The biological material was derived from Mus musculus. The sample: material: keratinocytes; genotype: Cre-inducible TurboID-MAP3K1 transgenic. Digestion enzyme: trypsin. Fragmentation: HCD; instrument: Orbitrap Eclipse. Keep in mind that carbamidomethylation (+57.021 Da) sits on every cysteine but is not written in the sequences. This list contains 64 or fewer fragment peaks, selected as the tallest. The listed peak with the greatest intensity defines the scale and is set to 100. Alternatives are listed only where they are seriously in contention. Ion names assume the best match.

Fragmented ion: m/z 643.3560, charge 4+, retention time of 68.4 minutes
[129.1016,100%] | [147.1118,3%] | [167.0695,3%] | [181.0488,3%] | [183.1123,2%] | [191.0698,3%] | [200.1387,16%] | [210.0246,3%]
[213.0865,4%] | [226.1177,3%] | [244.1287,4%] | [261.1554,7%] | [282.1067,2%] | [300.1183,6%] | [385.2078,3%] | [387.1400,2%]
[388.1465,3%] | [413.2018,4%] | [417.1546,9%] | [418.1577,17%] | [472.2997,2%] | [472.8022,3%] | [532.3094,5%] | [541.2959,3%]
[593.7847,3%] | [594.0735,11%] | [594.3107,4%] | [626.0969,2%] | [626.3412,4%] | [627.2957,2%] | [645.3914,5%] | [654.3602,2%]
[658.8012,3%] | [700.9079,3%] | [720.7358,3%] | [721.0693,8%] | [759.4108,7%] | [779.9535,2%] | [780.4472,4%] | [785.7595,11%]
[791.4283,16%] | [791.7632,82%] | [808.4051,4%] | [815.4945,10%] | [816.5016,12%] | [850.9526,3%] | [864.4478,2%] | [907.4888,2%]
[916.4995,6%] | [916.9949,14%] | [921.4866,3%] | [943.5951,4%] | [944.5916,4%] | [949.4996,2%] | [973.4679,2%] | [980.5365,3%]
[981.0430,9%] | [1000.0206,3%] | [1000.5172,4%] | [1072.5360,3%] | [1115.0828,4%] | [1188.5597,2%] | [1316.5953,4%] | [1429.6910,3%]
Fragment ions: y1 at 147.1118, y2 at 261.1554, y5 at 532.3094, y6 at 645.3914, y8 at 815.4945, y9 at 943.5951, y9^2 at 472.2997, b2 at 200.1387, y1-18 at 129.1016, y2-17 at 244.1287, y18-17^2 at 907.4888, b2-17 at 183.1123, y9 isotope at 944.5916
Best candidate: AKPDSLKGSESAVDELKGILGTLNK, fairly confident, 90%
Modified residues: none
Molecular formula: C111H192N30O39
Mass error: -0.5 ppm
Explained intensity: 34%
Bonds covered: 7 of 24
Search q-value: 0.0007
Organism: Mus musculus
Precursor neutral mass: 2569.395 Da
Order not fixed by the main ion series: A1-K2, P3-L16, G18-I19, G21-L23